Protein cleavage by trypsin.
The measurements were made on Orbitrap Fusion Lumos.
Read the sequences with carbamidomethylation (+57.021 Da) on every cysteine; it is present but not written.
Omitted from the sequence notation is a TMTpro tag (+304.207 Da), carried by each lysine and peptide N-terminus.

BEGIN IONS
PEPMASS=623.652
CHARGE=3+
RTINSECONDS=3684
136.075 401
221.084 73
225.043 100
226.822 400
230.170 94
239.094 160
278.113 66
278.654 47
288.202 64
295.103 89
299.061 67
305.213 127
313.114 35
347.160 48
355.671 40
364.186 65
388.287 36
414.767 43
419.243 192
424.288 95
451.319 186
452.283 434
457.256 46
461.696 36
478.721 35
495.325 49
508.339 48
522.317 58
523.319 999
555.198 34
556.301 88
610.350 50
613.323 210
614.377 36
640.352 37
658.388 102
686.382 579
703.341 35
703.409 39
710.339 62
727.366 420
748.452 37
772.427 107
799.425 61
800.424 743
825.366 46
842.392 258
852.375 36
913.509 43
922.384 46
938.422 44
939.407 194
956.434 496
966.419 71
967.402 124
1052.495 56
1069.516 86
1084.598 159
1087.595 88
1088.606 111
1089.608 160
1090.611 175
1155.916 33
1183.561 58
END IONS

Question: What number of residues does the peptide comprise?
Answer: Peptide length = 13 residues.

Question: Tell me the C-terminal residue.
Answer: Arginine, written R.

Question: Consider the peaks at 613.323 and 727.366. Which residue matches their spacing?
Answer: Delta = 114.043; match: asparagine (N) (residue mass 114.043).

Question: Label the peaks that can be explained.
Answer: 288.202 y(2) | 419.243 y(3) | 556.301 y(4) | 278.654 y(4)^2+ | 613.323 y(5) | 727.366 y(6) | 364.186 y(6)^2+ | 842.392 y(7) | 956.434 y(8) | 478.721 y(8)^2+ | 1069.516 y(9) | 1183.561 y(10) | 452.283 b(1) | 523.319 b(2) | 686.382 b(3) | 800.424 b(4) | 913.509 b(5) | 710.339 y(6)-NH3 | 355.671 y(6)-NH3^2+ | 825.366 y(7)-NH3 | 939.407 y(8)-NH3 | 1052.495 y(9)-NH3 | 424.288 a(1) | 495.325 a(2) | 658.388 a(3) | 772.427 a(4) | 278.113 int(YN) | 136.075 immonium Y | 305.213 tag ion

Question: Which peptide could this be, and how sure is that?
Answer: FAYNINN[Deamidated]NGHMLR
Est. probability: 99%

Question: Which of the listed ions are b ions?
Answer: b1, b2, b3, b4 and b5.

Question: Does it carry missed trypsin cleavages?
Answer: Zero.

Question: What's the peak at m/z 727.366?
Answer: m/z 727.366 = y(6); the last 6 residues (NGHMLR), charge 1+.

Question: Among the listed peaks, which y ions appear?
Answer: y2, y3, y4, y5, y6, y7, y8, y9 and y10.